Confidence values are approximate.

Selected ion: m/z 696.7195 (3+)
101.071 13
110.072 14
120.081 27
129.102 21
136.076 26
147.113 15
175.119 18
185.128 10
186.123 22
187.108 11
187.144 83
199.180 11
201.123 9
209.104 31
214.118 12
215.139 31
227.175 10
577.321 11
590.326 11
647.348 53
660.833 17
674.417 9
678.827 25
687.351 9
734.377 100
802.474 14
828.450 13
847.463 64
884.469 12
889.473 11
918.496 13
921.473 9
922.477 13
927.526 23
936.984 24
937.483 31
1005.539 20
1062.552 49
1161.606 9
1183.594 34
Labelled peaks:
mz,ion
175.12,y1 +R
590.33,y5
647.35,y6 +G
734.38,y7 +S
847.46,y8 +I
918.50,y9 +A
1005.54,y10 +S
1062.55,y11 +G
185.13,b2 +LA
828.45,b7
927.53,b8 +V
577.32,b11-NH3 2+
187.11,int. SV
187.14,int. TI-CO
201.12,int. IS
215.14,int. TI
101.07,immonium Q
Possible peptides: {"LAK(+114.04)QSVSVVGSAISGNTISR": "99%"}
Modified residues: a diglycine remnant of ubiquitin on K3 | Calculated monoisotopic mass: 2087.1335 Da | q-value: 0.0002 | Neutral mass: 2087.137 Da | Order taken from the database: L1-A2, K3-S7, N16-S19

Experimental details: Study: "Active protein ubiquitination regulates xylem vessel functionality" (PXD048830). In terms of species, the sample is from Arabidopsis thaliana. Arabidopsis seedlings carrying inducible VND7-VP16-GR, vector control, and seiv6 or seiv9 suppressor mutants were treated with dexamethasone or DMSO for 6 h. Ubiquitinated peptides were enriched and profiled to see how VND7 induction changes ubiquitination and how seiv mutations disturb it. Experimental condition: material: seedling; treatment: dexamethasone (DEX); dose: 10 uM; time: 6 h; medium: Murashige and Skoog medium; extract: ubiquitin remnant (K-ε-GG) peptide immunoprecipitation. The proteins underwent trypsin digestion. For these measurements the instrument was Q Exactive Plus and fragmentation was done by HCD.